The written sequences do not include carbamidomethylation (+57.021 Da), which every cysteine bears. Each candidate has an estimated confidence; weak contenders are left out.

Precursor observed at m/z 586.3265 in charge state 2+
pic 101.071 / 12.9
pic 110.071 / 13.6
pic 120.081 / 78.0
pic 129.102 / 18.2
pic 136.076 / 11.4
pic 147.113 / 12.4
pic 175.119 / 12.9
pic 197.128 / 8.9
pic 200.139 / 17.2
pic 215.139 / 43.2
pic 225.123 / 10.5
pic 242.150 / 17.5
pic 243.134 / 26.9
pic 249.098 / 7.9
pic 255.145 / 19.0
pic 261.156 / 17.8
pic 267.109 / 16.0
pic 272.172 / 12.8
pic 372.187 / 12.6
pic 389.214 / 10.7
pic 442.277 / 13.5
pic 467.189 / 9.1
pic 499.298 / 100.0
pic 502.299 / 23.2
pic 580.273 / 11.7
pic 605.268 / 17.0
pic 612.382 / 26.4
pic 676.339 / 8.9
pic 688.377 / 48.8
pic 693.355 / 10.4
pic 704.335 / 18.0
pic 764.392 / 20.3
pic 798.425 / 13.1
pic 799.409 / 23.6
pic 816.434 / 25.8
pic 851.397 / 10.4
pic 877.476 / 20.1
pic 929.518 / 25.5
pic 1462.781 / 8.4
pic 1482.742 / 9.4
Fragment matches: 147.113 y1 +K | 261.156 y2 +N | 389.214 y3 +Q | 502.299 y4 +L | 688.377 y5 +W | 816.434 y6 +Q | 929.518 y7 +L | 243.134 b2 +EL | 129.102 y1-H2O | 372.187 y3-NH3 | 799.409 y6-NH3 | 225.123 b2-H2O | 215.139 a2 | 101.071 Q immonium
Ranking:
* ELLQWLQNK | 0.99
Theoretical neutral mass: 1170.6397 Da; Measured neutral mass: 1170.638 Da; Stretches of unproven order: E1-L2

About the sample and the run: The biological source of the sample is Nicotiana benthamiana. Sample conditions: material: leaf nuclear fractions and isolated Cajal bodies; extract: fluorescence-activated sorted nuclei and particles, crosslink reversed; method: label-free, Orbitrap Exploris 480, top20 HCD; pooled peak list. Protease for the digest: trypsin. The peak lists were processed by MaxQuant, which moves fragments of known charge to their 1+ m/z.